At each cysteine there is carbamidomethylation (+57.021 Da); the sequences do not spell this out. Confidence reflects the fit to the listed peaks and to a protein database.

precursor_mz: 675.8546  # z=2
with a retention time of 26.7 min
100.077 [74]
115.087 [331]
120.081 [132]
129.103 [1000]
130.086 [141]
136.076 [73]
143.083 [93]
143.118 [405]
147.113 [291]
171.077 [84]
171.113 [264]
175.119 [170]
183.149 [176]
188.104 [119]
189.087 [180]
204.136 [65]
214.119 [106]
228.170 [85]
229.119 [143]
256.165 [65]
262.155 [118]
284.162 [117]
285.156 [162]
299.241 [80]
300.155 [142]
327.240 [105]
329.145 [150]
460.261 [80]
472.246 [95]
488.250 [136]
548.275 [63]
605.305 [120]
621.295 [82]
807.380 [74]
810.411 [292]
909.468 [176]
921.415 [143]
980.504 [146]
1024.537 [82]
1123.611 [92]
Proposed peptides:
1. IDAAAVYVNASTR (confidence 99%)
Calculated mass: 1349.6939 Da
Intensity explained: 19%
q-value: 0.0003
Observed mass: 1349.695 Da
Explained peaks: 136.076: imm Y | 175.119: y(1) | 229.119: b(2) | 300.155: b(3) | 548.275: y(5) | 810.411: y(7) | 909.468: y(8) | 980.504: y(9)

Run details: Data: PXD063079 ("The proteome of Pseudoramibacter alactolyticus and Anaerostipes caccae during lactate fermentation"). The study's record names Anaerostipes caccae and Pseudoramibacter alactolyticus. The proteins had been digested by trypsin. The mass spectrometer used was Q Exactive, with HCD as the fragmentation method.